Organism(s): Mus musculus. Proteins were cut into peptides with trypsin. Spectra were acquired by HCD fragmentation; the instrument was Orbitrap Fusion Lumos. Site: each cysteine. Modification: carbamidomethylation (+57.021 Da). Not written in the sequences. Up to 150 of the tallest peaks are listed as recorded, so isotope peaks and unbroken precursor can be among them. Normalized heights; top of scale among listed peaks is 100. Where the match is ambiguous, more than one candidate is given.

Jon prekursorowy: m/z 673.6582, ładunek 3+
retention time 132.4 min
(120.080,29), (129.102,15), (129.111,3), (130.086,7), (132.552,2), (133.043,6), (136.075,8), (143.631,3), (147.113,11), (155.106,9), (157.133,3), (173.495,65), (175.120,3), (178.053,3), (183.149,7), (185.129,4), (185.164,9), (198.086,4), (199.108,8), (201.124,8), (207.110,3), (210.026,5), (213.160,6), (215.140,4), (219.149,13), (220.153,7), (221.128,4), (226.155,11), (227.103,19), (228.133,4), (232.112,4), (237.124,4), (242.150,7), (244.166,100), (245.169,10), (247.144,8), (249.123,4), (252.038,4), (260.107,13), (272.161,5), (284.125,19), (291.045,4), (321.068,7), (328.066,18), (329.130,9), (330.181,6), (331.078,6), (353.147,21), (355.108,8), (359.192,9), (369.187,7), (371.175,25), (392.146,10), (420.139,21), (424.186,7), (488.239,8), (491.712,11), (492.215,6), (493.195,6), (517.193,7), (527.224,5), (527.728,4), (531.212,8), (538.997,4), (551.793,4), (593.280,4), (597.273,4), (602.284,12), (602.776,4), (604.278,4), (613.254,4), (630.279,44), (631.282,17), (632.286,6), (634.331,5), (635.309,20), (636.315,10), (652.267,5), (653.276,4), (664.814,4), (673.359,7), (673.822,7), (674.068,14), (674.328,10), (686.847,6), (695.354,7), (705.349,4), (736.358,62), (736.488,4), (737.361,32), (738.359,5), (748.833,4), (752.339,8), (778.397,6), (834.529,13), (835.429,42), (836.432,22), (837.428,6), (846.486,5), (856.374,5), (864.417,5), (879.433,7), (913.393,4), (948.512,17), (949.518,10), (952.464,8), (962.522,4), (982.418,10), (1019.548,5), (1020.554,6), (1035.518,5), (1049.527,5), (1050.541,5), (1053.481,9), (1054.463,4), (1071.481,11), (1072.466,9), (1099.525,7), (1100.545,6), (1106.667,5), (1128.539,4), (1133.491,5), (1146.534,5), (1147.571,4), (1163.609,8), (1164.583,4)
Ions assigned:
120.080,imm. F
129.102,y(1)-H2O
130.086,y(1)-NH3
133.043,imm. C(cam)
147.113,y(1)
157.133,int(AL-CO)
185.129,int(AL)
199.108,int(PE-CO)
201.124,int(VT)
213.160,int(LV)
221.128,int(TF-CO)
226.155,y(2)-H2O
227.103,int(PE)
232.112,a(2)
244.166,y(2)
245.169,y(2)+i
249.123,int(TF)
260.107,b(2)
272.161,int(SAL)
284.125,int(PEG)
359.192,y(3)
371.175,int(CPL)
392.146,a(3)
420.139,b(3)
488.239,y(4)
493.195,int(TFED)
517.193,b(4)
531.212,int(CCPL)
602.284,a(5)
630.279,b(5)
631.282,b(5)+i
632.286,b(5)+2i
635.309,y(5)
636.315,y(5)+i
686.847,y(13)-NH3²⁺
695.354,y(13)²⁺
736.358,y(6)
737.361,y(6)+i
738.359,y(6)+2i
835.429,y(7)
836.432,y(7)+i
837.428,y(7)+2i
856.374,b(7)
913.393,b(8)
948.512,y(8)
949.518,y(8)+i
982.418,b(9)-H2O
1019.548,y(9)
1020.554,y(9)+i
1163.609,y(11)
Best match: VCCPLPEGSALVTFEDPK
Assignment confidence: almost certain
Modifications: only the fixed ones
Elemental formula: C88H139N21O29S2
Share of listed intensity explained: 58%
Bond coverage: 15 of 17
Source protein: Interferon-induced 35 kDa protein homolog (Ifi35, Q9D8C4)
Residues the ladder does not order: V1-C2, P6-E7